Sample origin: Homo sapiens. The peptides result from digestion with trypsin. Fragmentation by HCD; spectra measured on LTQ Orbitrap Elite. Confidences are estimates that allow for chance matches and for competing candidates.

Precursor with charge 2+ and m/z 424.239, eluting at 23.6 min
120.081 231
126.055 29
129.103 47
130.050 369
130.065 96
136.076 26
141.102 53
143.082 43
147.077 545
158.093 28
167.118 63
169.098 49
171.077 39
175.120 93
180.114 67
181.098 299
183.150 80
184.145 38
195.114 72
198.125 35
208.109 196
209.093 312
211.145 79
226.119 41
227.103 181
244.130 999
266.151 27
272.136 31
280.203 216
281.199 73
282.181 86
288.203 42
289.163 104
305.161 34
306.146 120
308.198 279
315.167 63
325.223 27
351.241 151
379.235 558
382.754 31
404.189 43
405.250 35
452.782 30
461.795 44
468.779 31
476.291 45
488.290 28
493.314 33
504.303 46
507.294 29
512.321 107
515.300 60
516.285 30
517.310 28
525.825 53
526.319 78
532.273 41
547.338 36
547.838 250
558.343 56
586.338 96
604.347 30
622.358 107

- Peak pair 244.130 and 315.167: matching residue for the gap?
  The observed gap, 71.037, agrees with the residue mass of alanine (A), 71.037.

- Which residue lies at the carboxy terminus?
  Q, that is, glutamine.

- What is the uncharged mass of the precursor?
  846.463 Da, obtained as 2 × (m/z − 1.00728).

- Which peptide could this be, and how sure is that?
  1. QPPPLAPQ | 95%

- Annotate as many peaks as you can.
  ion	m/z
y1	147.077
y2	244.130
y3	315.167
y6	622.358
b2	226.119
b6	604.347
y1-NH3	130.050
y2-NH3	227.103
b2-H2O	208.109
b2-NH3	209.093
b3-H2O	305.161
b3-NH3	306.146
b5-H2O	515.300
b5-NH3	516.285
b6-H2O	586.338
a2	198.125
internal AP-CO	141.102
internal PP-CO	167.118
internal AP	169.098
internal PL-CO	183.150
internal PP	195.114
internal PL	211.145
internal PLA	282.181
internal PPL	308.198
internal PPLA	379.235
internal PPPL	405.250
internal PPPLA	476.291

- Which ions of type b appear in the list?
  b2 and b6.